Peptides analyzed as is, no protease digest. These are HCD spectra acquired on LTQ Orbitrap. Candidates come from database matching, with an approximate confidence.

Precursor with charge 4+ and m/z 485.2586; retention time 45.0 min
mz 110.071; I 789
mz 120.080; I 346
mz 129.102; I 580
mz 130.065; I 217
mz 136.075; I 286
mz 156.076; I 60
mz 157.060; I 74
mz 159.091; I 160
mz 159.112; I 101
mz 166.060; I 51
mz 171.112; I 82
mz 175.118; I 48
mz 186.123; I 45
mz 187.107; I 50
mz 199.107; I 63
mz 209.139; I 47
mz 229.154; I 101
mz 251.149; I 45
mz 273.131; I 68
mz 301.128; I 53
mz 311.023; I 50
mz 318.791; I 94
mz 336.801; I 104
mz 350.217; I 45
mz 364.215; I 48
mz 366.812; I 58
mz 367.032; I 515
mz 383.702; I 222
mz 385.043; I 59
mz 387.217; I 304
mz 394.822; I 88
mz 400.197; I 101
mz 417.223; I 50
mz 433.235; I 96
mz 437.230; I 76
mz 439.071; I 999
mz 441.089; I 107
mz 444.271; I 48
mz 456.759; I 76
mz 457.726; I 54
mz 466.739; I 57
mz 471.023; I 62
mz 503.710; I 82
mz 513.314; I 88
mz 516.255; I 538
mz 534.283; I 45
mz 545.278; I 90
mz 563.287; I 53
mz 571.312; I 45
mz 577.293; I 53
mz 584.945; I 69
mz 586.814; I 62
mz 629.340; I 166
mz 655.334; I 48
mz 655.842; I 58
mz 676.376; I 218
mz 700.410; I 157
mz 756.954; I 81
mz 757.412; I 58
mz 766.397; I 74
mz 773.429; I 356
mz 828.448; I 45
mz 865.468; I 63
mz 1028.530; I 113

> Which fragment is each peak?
[(110.07, "Imm-H"), (120.08, "Imm-F"), (136.08, "Imm-Y"), (229.15, "y2"), (251.15, "int IH"), (301.13, "int YH"), (350.22, "int IHV"), (383.70, "b6^2"), (387.22, "y6^2"), (400.20, "int HVY"), (417.22, "int PYR"), (433.24, "b7^2"), (437.23, "y10^3"), (513.31, "y4"), (516.26, "b4"), (545.28, "int PYRQ"), (586.81, "y9^2"), (629.34, "b5"), (655.33, "y10^2"), (655.84, "y10^2 13C"), (676.38, "y5"), (766.40, "b6"), (773.43, "y6"), (865.47, "b7"), (1028.53, "b8")]

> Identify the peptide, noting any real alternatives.
RPFDIHVYHPYRQPI [0.99]

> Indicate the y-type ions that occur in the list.
y2, y4, y5, y6, y9 and y10.

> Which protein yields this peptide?
Low-density lipoprotein receptor-related protein 2 (LRP2, P98164), residues 3450 to 3464.